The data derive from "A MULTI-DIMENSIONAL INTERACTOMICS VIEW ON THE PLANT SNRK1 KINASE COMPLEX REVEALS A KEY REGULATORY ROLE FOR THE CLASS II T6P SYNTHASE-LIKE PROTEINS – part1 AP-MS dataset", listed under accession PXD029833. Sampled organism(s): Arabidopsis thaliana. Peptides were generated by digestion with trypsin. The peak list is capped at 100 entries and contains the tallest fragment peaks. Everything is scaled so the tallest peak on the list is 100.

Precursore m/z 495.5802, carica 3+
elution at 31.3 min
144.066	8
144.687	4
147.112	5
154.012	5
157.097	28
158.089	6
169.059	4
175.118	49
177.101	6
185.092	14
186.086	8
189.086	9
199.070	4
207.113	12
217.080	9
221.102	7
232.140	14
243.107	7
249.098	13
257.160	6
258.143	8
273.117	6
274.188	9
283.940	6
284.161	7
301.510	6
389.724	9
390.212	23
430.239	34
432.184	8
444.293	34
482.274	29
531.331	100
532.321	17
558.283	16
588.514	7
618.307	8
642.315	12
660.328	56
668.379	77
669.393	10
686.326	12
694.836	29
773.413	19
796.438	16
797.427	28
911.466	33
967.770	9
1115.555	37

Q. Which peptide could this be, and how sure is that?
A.
* PSGQGFDQHSAVVR, probability 0.99

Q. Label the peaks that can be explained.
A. 531.331: y5+; 668.379: y6+; 175.118: y1+; 1115.555: y10+; 444.293: y4+; 911.466: y8+; 157.097: a2+; 390.212: y7-NH3++; 796.438: y7+; 558.283: y10++; 185.092: b2+; 642.315: y12-NH3++; 274.188: y2+; 389.724: y7-H2O++; 258.143: internal-SAV; 186.086: internal-GQ; 243.107: internal-GQG; 257.160: y2-NH3+; 273.117: internal-SGQ

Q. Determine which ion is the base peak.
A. Identity of m/z 531.331: y5+ - the last 5 residues (SAVVR), charge 1+.